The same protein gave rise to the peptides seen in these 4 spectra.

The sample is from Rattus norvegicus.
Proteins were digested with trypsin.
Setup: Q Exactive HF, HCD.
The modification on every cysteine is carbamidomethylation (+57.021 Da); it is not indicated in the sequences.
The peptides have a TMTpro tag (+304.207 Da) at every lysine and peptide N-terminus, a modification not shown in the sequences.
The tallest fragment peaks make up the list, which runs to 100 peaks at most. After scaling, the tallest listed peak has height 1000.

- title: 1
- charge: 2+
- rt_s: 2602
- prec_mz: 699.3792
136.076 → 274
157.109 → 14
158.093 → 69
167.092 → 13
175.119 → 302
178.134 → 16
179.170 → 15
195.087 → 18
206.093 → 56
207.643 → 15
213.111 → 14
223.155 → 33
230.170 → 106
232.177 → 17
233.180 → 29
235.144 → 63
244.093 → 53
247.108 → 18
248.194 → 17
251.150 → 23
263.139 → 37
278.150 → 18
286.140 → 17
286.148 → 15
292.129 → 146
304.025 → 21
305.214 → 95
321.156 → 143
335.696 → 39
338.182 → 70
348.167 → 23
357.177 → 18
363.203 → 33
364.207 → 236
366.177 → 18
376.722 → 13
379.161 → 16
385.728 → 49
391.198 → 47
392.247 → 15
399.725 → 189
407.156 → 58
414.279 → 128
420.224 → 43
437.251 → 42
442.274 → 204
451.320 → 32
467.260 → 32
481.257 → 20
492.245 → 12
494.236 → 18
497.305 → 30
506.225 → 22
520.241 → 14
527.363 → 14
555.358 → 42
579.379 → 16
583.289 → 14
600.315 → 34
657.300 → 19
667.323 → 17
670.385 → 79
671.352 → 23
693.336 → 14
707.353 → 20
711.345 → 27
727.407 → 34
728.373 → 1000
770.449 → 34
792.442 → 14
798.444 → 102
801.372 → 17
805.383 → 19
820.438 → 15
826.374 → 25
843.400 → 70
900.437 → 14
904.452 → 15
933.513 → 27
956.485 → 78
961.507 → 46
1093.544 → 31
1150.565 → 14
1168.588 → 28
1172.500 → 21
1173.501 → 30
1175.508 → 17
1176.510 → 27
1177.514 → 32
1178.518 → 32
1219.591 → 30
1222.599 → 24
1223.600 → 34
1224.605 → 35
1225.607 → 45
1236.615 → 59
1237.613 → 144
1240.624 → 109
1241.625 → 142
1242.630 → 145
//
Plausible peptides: {"HIDGAYVYR": 0.99}
Marked peaks: {"y6": 728.37, "y1": 175.12, "imm. Y": 136.08, "b4++": 364.21, "b1": 442.27, "b5++": 399.73, "internal GAY": 292.13, "y2-NH3": 321.16, "a1": 414.28, "b5": 798.44, "cleaved tag": 305.21, "b3": 670.39, "y8": 956.49, "y2": 338.18, "y7": 843.40, "y1-NH3": 158.09, "internal YV-CO": 235.14, "internal DGAY": 407.16, "internal DGA": 244.09, "internal GAYV": 391.20, "b6": 961.51, "y3-NH3": 420.22, "b2": 555.36, "y3": 437.25, "internal YV": 263.14, "a5": 770.45, "y4": 600.32, "b4": 727.41, "y6-NH3": 711.35, "a6": 933.51, "y7-NH3": 826.37, "y5": 671.35, "b6++": 481.26, "internal IDGA": 357.18, "internal IDG": 286.14, "y1-H2O": 157.11, "a2": 527.36, "y4-NH3": 583.29}

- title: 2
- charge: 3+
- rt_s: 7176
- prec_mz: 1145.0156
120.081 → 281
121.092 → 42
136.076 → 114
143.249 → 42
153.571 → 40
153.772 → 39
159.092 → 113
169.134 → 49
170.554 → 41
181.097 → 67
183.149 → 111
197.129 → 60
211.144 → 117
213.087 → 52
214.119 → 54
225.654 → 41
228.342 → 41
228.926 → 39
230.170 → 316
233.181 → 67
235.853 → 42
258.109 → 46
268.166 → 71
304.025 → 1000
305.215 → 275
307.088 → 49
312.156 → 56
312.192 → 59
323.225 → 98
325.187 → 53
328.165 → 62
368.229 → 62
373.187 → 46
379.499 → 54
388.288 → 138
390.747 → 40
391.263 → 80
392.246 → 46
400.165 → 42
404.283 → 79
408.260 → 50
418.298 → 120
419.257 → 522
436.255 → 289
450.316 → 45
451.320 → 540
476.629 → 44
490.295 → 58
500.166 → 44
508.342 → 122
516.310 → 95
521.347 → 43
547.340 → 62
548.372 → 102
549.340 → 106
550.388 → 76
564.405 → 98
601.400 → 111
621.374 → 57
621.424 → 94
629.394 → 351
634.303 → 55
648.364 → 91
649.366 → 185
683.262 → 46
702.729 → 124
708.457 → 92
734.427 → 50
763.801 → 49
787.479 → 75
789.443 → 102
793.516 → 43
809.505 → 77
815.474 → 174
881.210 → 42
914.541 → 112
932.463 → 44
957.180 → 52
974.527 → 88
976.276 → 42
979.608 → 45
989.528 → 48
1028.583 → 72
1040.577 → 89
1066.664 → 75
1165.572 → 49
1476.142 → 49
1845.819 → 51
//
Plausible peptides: {"NPLWVNVSSPPLLKDELLTSLGK": 0.99}
Marked peaks: {"y1": 451.32, "b1": 419.26, "b3": 629.39, "cleaved tag": 305.22, "b4": 815.47, "y2": 508.34, "imm. W": 159.09, "b5": 914.54, "a3": 601.40, "b2": 516.31, "y3": 621.42, "y4": 708.46, "a1": 391.26, "y5": 809.51, "a4": 787.48, "y14++": 1066.66, "b6": 1028.58}

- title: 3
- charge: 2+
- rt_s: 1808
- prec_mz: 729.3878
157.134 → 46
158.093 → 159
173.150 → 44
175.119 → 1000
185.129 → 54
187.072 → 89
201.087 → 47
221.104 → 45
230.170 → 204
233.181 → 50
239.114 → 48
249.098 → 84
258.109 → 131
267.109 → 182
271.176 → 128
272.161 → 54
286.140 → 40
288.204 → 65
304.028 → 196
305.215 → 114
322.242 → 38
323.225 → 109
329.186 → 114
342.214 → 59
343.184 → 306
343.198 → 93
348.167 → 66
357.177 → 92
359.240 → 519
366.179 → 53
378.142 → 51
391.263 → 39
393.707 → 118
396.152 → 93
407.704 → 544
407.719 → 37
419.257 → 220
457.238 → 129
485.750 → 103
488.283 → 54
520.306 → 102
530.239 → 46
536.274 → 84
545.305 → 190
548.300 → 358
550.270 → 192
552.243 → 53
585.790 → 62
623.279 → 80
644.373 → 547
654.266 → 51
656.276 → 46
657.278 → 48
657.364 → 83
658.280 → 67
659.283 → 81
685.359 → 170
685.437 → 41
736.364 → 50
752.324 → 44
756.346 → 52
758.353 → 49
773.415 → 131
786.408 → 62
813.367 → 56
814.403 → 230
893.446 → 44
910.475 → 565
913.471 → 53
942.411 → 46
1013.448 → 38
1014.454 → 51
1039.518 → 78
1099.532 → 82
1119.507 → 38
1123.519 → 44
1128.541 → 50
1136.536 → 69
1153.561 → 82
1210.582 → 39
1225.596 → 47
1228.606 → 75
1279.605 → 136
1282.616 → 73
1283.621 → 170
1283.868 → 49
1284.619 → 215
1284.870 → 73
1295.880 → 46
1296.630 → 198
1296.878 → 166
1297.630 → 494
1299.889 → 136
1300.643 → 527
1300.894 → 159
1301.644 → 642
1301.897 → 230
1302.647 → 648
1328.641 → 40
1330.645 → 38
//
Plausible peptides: {"NEHEVGEAIR": 0.99}
Marked peaks: {"y1": 175.12, "y8": 910.48, "y6": 644.37, "y3": 359.24, "b2": 548.30, "b4": 814.40, "b1": 419.26, "b7++": 550.27, "y5": 545.31, "b3": 685.36, "y1-NH3": 158.09, "internal GEA": 258.11, "y7": 773.42, "b5++": 457.24, "y2-NH3": 271.18, "cleaved tag": 305.22, "b6++": 485.75, "a2": 520.31, "internal EHE": 396.15, "internal VGEA": 357.18, "a3": 657.36, "b7": 1099.53, "y9": 1039.52, "internal HEV-H2O": 348.17, "y2": 288.20, "b8++": 585.79, "a4": 786.41, "y3-NH3": 342.21, "y4": 488.28, "internal HEV": 366.18, "b5": 913.47, "internal EHE-H2O": 378.14, "y8-NH3": 893.45, "internal EVG": 286.14, "a1": 391.26}

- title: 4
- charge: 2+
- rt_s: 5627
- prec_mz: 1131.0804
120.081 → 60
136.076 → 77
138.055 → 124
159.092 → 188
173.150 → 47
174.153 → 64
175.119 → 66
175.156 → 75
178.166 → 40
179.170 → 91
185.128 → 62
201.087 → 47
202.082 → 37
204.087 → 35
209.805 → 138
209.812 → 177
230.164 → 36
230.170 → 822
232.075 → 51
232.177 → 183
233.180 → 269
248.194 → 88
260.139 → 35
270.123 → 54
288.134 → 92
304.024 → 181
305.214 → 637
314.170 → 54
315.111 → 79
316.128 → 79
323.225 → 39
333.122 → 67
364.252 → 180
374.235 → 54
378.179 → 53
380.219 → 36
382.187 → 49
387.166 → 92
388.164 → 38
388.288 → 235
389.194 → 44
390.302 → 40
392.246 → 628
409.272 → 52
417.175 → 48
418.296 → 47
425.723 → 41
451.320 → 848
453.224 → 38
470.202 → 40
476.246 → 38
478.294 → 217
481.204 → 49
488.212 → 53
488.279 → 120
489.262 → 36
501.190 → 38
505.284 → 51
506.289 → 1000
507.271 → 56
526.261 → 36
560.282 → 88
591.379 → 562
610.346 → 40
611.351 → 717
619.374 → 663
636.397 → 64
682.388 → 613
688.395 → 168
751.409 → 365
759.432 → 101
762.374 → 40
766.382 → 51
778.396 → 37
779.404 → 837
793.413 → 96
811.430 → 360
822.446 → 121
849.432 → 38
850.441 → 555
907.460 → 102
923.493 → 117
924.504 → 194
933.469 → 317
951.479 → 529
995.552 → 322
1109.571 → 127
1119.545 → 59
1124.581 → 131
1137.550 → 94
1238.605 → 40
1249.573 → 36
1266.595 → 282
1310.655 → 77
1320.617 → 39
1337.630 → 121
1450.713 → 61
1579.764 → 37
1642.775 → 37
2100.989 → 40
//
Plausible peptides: {"SNLCATWEALEACK": 0.99}
Marked peaks: {"b2": 506.29, "y1": 451.32, "b4": 779.40, "y2": 611.35, "b3": 619.37, "cleaved tag": 305.21, "b1": 392.25, "y3": 682.39, "a3": 591.38, "b5": 850.44, "b6": 951.48, "a4": 751.41, "y4": 811.43, "y6": 995.55, "b6-H2O": 933.47, "b8": 1266.60, "a2": 478.29, "y5": 924.50, "imm. W": 159.09, "a1": 364.25, "y7": 1124.58, "a7": 1109.57, "a5": 822.45, "b9": 1337.63, "b2-H2O": 488.28, "a6": 923.49, "y4-H2O": 793.41, "b7": 1137.55, "internal TW": 288.13, "internal WEA": 387.17, "internal CAT-H2O": 315.11, "internal WE": 316.13, "y8": 1310.66, "internal CAT": 333.12, "internal AL": 185.13, "b10": 1450.71, "b7-H2O": 1119.55, "internal TW-H2O": 270.12, "internal EAL": 314.17, "internal ATWE": 488.21, "internal CA": 232.08, "internal TWE": 417.18, "internal EA": 201.09, "a8": 1238.61, "b4-NH3": 762.37, "b9-NH3": 1320.62, "internal NLC": 388.16, "y11": 1642.78, "b11": 1579.76, "b2-NH3": 489.26, "b8-NH3": 1249.57, "internal TW-CO": 260.14}

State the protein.
Aldo-keto reductase family 1 member D1 (Akr1d1, P31210).

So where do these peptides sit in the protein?
HIDGAYVYR (50-58), NEHEVGEAIR (59-68), SNLCATWEALEACK (144-157), NPLWVNVSSPPLLKDELLTSLGK (227-249).

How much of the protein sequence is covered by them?
Coverage = 56/326 residues = 17%.